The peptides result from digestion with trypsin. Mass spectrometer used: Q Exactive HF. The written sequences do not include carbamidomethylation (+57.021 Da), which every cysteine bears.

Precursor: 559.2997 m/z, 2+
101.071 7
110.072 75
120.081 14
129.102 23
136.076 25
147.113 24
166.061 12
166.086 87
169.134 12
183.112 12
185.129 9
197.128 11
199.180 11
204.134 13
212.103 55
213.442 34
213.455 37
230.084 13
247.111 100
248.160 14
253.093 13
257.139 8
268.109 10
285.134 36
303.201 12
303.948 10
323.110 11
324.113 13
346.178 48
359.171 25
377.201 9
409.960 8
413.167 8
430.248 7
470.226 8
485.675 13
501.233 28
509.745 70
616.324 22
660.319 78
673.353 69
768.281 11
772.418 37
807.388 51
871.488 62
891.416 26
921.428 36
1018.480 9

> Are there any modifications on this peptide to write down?
Yes, the peptide carries oxidation on M2.

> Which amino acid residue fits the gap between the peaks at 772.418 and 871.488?
Here the gap is 99.070, a match for valine (V) with its residue mass of 99.068.

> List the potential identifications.
VM(ox)VVGPTDVGK
Reliability: 99%

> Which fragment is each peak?
m/z 147.113: y1
m/z 204.134: y2
m/z 303.201: y3
m/z 616.324: y6
m/z 673.353: y7
m/z 772.418: y8
m/z 871.488: y9
m/z 247.111: b2
m/z 346.178: b3
m/z 129.102: y1-H2O
m/z 183.112: b2-CH4SO
m/z 470.226: internal PTDVG

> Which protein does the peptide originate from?
Polyribonucleotide 5'-hydroxyl-kinase Clp1 (Clp1, Q99LI9), residues 117 to 127.